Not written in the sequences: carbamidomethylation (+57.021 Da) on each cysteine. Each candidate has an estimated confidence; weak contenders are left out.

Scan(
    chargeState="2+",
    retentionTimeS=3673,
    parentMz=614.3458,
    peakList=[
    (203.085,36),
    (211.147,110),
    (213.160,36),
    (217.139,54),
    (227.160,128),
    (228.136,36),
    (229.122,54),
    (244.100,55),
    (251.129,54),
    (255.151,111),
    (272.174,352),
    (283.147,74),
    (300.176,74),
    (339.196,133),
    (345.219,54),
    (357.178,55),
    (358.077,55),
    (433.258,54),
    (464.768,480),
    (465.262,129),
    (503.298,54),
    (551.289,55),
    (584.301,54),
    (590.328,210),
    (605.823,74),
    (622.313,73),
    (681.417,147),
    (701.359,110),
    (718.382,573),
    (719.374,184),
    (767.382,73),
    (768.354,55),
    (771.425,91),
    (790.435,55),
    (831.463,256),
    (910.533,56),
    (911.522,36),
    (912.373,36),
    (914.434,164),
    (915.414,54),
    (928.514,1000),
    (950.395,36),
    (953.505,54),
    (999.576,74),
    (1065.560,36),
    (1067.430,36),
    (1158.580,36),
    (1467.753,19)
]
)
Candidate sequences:
#1 WLPLQSASLGR, 0.99
Modified residues: none
Mass error: -0.1 ppm
Backbone bonds with an ion: 6 of 10
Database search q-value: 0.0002
Order not shown by the fragments: W1-L2, A7-S8, L9-R11
Ions assigned:
  345.219 y3 +LGR
  503.298 y5 +AS
  590.328 y6 +S
  718.382 y7 +Q
  831.463 y8 +L
  928.514 y9 +P
  464.768 y9^2+
  300.176 b2 +WL
  701.359 y7-NH3
  272.174 a2
  605.823 prec-NH3^2+
  584.301 internal-PLQSAS

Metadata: In terms of species, the sample is from Oncorhynchus mykiss. Recorded for this sample: material: posterior intestinal mucosa; treatment: mock exposure (sterile tryptic soya broth); time: 3 days post exposure; extract: FASP tryptic digest. The peptides come from proteins digested with trypsin. The instrument used was TripleTOF 5600.